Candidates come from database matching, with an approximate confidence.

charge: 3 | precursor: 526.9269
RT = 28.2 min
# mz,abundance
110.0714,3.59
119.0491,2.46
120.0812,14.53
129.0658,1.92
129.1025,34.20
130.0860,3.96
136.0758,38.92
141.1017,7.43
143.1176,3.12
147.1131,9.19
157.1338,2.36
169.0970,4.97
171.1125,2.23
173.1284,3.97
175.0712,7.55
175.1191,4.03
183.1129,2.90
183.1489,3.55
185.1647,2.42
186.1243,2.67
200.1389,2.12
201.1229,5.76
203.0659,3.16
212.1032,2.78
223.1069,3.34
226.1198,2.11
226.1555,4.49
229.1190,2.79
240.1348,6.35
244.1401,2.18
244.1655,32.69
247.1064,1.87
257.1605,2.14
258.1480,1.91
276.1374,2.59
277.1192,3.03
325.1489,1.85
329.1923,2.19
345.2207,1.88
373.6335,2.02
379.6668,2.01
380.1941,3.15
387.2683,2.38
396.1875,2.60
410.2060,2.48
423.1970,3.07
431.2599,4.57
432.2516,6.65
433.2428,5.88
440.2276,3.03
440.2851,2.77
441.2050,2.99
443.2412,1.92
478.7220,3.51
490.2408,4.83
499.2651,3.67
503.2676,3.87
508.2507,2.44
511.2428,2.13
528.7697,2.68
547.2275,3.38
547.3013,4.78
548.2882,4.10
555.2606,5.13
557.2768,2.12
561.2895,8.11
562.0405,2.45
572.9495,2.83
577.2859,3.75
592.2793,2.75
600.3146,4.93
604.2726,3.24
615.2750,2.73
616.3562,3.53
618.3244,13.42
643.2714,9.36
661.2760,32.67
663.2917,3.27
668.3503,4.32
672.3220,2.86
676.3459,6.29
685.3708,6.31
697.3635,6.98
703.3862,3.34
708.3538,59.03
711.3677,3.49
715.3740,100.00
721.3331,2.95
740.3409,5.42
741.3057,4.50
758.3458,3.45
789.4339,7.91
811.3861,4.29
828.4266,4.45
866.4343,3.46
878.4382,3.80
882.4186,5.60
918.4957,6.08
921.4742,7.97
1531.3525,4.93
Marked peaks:
* 708.3538 = y6
* 129.1025 = y1-H2O
* 244.1655 = y2
* 661.2760 = b6
* 120.0812 = immonium F
* 643.2714 = b6-H2O
* 147.1131 = y1
* 561.2895 = y5
* 175.0712 = a2
* 432.2516 = y4
* 918.4957 = y8
* 741.3057 = b7-NH3
* 226.1555 = y2-H2O
* 130.0860 = y1-NH3
* 758.3458 = b7
* 547.2275 = b5
* 203.0659 = b2
* 508.2507 = y9-NH3++
* 379.6668 = b7++
Plausible peptides:
  [+27.9949]-SSESKNPLFESTPK, 0.25
  SSES[+27.9949]KNPLFESTPK, 0.25
  S[+27.9949]SESKNPLFESTPK, 0.15
  SS[+27.9949]ESKNPLFESTPK, 0.15
Positional isomers that this scan does not fully resolve.
Protein: Large ribosomal subunit protein eL8B (RPL8B, Q5ANA1) | Position in protein: 20-33 | Species: Candida albicans | Precursor neutral mass: 1577.759 Da

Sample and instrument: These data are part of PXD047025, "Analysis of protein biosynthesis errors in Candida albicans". The sample is from Candida albicans. Conditions of this sample: strain: T0; genotype: wild type; material: cells; medium: YPD; time: exponential phase (OD 1.0-1.5). Proteins were proteolysed with trypsin. Instrument of acquisition: Q Exactive.